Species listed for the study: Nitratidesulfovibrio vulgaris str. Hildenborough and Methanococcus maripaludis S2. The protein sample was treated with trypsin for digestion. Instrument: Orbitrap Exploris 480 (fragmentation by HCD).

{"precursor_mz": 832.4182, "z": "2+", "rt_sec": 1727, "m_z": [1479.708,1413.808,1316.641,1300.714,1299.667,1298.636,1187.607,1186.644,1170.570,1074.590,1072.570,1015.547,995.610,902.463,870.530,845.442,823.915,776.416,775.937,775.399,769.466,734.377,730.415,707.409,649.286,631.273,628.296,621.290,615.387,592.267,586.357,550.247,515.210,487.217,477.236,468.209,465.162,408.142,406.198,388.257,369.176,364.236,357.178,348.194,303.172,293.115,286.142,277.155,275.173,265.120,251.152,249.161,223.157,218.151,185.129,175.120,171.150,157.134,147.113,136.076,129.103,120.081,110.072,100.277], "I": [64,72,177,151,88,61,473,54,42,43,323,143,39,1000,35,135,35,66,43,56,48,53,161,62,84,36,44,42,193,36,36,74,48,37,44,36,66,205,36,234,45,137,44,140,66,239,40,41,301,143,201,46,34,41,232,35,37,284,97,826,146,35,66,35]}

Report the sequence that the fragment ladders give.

In neutral form, the 2+ precursor at m/z 832.4182 has a mass of 1662.822 Da.

Reading the y ions from the C-terminus, with water plus a proton (19.018) as the start:
y1 147.113: +128.095 = K
y2 218.151: +71.038 = A
y3 275.173: +57.022 = G
y4 388.257: +113.084 = L/I
y? 615.387: +227.130 = a gap, perhaps A + R, or L/I + N, or Q + V
y? 730.415: +115.028 = D
y? 845.442: +115.027 = D
y? 902.463: +57.021 = G
y? 1015.547: +113.084 = L/I
y? 1072.570: +57.023 = G
y? 1187.607: +115.037 = tentatively D
y? 1316.641: +129.034 = E
y? 1479.708: +163.067 = Y
End of the y ladder to MH+: 184.12 = a gap, perhaps A + L/I

The b-ion series, read from the N-terminus, with a start of 1.007 (one proton):
b2 185.129: +184.122 = a gap, perhaps A + L/I
b3 348.194: +163.065 = Y
b4 477.236: +129.042 = E
b5 592.267: +115.031 = tentatively D
b6 649.286: +57.019 = G

Putting the steps together: <gap 184.122>YE<gap 115.031>GLGDD<gap 227.130>LGAK. This is not a full sequence. Leu and Ile weigh the same, so both are written L.

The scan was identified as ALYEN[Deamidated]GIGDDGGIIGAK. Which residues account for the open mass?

The gap of 184.122 is AL, calculated 184.121.
The gap of 115.031 is N[Deamidated], calculated 115.027.
The gap of 227.130 is GGI, calculated 227.127.
Whole peptide: calculated 1662.810 Da, measured 1662.822.

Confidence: 99%
Peak annotations: 147.11 is y1+ | 218.15 is y2+ | 275.17 is y3+ | 388.26 is y4+ | 615.39 is y7+ | 730.42 is y8+ | 845.44 is y9+ | 902.46 is y10+ | 1015.55 is y11+ | 1072.57 is y12+ | 1187.61 is y13+ | 1316.64 is y14+ | 1479.71 is y15+ | 185.13 is b2+ | 348.19 is b3+ | 477.24 is b4+ | 592.27 is b5+ | 649.29 is b6+ | 129.10 is y1-H2O+ | 1170.57 is y13-NH3+ | 1298.64 is y14-H2O+ | 631.27 is b6-H2O+ | 157.13 is a2+ | 621.29 is a6+ | 249.16 is LY-CO internal | 265.12 is YE-CO internal | 277.16 is LY internal | 286.14 is N[Deamidated]GI internal | 293.12 is YE internal | 406.20 is LYE internal | 408.14 is YEN[Deamidated] internal | 465.16 is YEN[Deamidated]G internal | 136.08 is immonium Y